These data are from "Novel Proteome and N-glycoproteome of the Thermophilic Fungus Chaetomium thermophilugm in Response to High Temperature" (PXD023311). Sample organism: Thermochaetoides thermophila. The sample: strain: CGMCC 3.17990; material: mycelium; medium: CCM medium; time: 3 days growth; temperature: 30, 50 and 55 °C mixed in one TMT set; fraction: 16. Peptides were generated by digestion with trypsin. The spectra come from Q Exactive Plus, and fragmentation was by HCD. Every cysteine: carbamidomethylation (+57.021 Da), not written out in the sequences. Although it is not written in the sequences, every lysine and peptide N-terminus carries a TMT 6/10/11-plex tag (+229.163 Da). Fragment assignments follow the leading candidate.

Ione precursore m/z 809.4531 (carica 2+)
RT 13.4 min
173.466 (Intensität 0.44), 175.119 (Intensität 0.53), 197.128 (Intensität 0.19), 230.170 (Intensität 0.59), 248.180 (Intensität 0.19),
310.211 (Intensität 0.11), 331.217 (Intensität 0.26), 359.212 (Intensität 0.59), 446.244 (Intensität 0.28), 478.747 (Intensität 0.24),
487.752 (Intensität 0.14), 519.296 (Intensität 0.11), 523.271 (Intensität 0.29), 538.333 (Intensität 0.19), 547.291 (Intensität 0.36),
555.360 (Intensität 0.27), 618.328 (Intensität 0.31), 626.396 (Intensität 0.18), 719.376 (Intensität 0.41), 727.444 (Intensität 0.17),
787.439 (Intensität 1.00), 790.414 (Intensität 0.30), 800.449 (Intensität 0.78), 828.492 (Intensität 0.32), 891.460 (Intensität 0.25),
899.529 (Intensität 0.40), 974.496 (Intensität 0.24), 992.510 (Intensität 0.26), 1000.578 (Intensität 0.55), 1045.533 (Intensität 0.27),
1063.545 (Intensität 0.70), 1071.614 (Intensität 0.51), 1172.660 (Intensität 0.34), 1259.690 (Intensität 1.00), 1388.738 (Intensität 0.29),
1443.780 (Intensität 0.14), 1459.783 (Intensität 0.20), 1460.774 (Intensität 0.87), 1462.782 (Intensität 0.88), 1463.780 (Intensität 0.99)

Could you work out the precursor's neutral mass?
Subtract 1.00728 from the m/z and multiply the result by 2: 1616.892 Da.

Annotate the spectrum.
- 175.12: y1+
- 555.36: y5+
- 626.40: y6+
- 727.44: y7+
- 828.49: y8+
- 899.53: y9+
- 1000.58: y10+
- 1071.61: y11+
- 1172.66: y12+
- 359.21: b1+
- 446.24: b2+
- 547.29: b3+
- 618.33: b4+
- 719.38: b5+
- 790.41: b6+
- 891.46: b7+
- 992.51: b8+
- 1063.55: b9+
- 1443.78: b13+
- 538.33: y5-NH3+
- 974.50: b8-H2O+
- 1045.53: b9-H2O+
- 331.22: a1+
- 519.30: a3+
- 800.45: parent-H2O++
- 197.13: internal-PV
- 310.21: internal-PVI
- 230.17: tag ion

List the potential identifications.
ESTATATTAPVIAR (secure)

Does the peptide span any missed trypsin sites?
No missed sites.

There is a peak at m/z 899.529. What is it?
At m/z 899.529: y9+, corresponding to the last 9 residues (ATTAPVIAR), charge 1+.